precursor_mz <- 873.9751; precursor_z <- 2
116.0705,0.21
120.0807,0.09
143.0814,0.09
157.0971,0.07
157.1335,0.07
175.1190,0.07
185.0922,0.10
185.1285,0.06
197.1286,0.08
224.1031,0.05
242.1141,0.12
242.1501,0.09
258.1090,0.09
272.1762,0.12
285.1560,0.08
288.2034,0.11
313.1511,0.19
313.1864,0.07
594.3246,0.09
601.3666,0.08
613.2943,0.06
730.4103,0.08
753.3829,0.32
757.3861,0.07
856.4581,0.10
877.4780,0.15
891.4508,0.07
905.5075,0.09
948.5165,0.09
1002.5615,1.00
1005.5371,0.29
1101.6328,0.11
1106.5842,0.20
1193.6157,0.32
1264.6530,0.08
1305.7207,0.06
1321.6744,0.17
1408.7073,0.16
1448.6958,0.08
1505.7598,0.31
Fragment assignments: 594.32 -> y_5, 905.51 -> y_8 +PTI, 1002.56 -> y_9 +P, 1101.63 -> y_10 +V, 1305.72 -> y_12 +GF, 185.13 -> b_2 +AL, 313.19 -> b_3 +Q, 1193.62 -> b_12-NH3, 157.13 -> a_2, 120.08 -> immonium F
Best hit: ALQEGFVPPTIGYQVK - highly likely, 90%
PTMs: none
Formula: C82H127N19O23
Calculated monoisotopic mass: 1745.9352 Da
Share of listed intensity explained: 34%
Backbone bonds with an ion: 7 of 15
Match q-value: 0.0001
Species: Dehalobacter restrictus

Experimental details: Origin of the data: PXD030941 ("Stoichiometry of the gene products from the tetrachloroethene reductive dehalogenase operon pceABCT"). Organism of origin: Dehalobacter restrictus. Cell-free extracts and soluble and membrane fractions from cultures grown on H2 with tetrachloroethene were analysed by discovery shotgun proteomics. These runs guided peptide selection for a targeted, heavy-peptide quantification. The digest was prepared with trypsin. The spectra come from Orbitrap Exploris 480, and fragmentation was by HCD.